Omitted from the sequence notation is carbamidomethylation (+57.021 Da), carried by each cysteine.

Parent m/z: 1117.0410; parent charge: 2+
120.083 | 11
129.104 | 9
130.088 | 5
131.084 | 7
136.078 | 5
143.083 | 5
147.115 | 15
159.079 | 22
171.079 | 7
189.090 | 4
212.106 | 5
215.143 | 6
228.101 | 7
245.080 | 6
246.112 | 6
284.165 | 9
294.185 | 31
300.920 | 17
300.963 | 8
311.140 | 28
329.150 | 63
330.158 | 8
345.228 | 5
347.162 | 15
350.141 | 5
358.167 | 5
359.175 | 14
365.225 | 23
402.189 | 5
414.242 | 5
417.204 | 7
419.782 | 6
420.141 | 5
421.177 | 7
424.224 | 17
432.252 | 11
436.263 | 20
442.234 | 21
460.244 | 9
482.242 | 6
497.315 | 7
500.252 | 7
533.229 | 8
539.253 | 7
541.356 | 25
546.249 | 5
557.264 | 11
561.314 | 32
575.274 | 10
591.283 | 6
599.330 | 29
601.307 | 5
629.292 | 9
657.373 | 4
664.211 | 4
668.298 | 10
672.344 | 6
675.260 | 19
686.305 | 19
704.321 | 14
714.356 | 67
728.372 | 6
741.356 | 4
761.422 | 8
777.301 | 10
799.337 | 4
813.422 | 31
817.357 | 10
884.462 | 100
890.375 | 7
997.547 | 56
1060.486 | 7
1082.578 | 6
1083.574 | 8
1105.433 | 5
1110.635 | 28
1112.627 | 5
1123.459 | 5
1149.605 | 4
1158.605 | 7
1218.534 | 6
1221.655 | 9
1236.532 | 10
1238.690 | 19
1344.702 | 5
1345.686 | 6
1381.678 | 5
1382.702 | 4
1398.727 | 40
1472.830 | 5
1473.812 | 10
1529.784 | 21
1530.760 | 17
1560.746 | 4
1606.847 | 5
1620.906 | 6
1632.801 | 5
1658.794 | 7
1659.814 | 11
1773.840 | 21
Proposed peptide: SASTIDEMCQLIAVDYAAFK
P(correct): 0.99
PTMs: only the fixed ones; Chemical formula: C97H153N23O33S2; Calculated mass: 2232.0443 Da; Precursor error: +10.4 ppm; Matched intensity: 66%; Bonds covered: 18 of 19; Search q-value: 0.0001; From protein: 5-bromo-4-chloroindolyl phosphate hydrolysis family protein (RAK27_16025, A0AAW9JTI7); Residues: 189-208; Protein's organism: Carnobacterium maltaromaticum; Observed mass: 2232.067 Da; Order not shown by the fragments: S1-A2
Fragment annotation:
- 120.083: imm F
- 129.104: y1-H2O+
- 130.088: y1-NH3+
- 131.084: a2+
- 136.078: imm Y
- 143.083: int AA
- 147.115: y1+
- 159.079: b2+
- 171.079: int ST-H2O
- 189.090: int ST
- 215.143: int TI
- 228.101: b3-H2O+
- 245.080: int DE
- 246.112: b3+
- 294.185: y2+
- 329.150: b4-H2O+
- 347.162: b4+
- 350.141: int DYA
- 358.167: int IDE
- 365.225: y3+
- 417.204: int STID
- 420.141: int MCQ
- 421.177: int DYAA
- 432.252: a5+
- 436.263: y4+
- 442.234: b5-H2O+
- 460.244: b5+
- 533.229: int MCQL
- 557.264: b6-H2O+
- 575.274: b6+
- 599.330: y5+
- 686.305: b7-H2O+
- 704.321: b7+
- 714.356: y6+
- 813.422: y7+
- 817.357: b8-H2O+
- 884.462: y8+
- 997.547: y9+
- 1105.433: b10-H2O+
- 1110.635: y10+
- 1123.459: b10+
- 1218.534: b11-H2O+
- 1221.655: y11-NH3+
- 1236.532: b11+
- 1238.690: y11+
- 1398.727: y12+
- 1529.784: y13+
- 1658.794: y14+
- 1773.840: y15+

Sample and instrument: The digest was prepared with trypsin. Spectra from Q Exactive HF-X, fragmentation method HCD.